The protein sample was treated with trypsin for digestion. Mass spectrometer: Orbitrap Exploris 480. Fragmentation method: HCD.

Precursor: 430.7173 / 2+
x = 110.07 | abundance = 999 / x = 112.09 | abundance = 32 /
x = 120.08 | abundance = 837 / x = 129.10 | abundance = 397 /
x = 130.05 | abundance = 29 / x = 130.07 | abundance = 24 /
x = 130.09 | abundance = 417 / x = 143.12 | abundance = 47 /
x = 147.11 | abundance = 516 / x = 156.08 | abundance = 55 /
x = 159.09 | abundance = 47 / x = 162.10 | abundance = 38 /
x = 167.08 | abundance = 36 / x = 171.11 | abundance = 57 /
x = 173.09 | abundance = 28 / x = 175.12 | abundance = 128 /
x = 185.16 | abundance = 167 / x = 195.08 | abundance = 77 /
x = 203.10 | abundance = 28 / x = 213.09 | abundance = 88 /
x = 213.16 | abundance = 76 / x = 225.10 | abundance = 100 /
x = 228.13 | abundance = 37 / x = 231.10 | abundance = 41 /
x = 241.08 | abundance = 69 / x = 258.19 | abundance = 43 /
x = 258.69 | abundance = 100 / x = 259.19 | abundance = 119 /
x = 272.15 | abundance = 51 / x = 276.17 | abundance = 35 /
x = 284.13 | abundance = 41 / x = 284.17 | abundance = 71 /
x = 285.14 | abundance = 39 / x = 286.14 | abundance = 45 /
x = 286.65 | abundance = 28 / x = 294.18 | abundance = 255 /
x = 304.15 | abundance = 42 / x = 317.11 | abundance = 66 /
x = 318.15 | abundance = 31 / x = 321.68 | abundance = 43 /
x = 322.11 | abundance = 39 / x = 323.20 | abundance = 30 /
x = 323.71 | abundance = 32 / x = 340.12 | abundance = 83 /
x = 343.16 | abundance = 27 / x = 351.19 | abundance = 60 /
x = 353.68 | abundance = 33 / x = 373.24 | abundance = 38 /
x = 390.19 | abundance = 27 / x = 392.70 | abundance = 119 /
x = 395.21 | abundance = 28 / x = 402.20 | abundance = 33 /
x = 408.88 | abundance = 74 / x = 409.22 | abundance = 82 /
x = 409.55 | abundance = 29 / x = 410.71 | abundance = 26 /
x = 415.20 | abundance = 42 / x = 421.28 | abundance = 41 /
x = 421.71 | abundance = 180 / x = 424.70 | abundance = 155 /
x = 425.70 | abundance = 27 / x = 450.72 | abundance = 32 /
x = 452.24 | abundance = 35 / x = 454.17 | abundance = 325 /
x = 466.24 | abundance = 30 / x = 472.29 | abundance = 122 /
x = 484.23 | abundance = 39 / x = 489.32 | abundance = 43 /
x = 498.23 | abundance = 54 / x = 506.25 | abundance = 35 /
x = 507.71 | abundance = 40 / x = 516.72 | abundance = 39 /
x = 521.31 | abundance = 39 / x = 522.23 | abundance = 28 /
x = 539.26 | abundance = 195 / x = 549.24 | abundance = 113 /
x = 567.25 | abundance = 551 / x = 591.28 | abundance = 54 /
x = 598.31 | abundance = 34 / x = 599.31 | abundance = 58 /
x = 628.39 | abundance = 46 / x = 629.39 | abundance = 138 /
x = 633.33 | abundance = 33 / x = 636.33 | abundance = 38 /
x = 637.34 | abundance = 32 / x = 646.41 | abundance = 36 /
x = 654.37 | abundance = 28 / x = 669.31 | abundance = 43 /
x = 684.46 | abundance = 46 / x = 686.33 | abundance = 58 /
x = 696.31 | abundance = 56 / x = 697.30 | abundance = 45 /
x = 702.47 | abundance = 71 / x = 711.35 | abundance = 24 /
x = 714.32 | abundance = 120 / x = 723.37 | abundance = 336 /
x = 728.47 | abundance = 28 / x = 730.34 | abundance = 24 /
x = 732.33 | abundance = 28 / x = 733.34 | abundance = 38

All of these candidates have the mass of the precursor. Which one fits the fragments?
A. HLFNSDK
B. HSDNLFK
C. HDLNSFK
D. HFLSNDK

Answer: B

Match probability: 0.99
Peaks accounted for:
110.07: immonium H
120.08: immonium F
567.25: b5+
147.11: y1+
130.09: y1-NH3+
129.10: y1-H2O+
723.37: y6+
454.17: b4+
294.18: y2+
539.26: a5+
421.71: prec-H2O++
714.32: b6+
549.24: b5-H2O+
225.10: b2+
340.12: b3+
317.11: int(SDN)
686.33: a6+
696.31: b6-H2O+
697.30: b6-NH3+
284.13: b5++
322.11: b3-H2O+
636.33: y5+
228.13: int(NL)
276.17: y2-H2O+
343.16: int(DNL)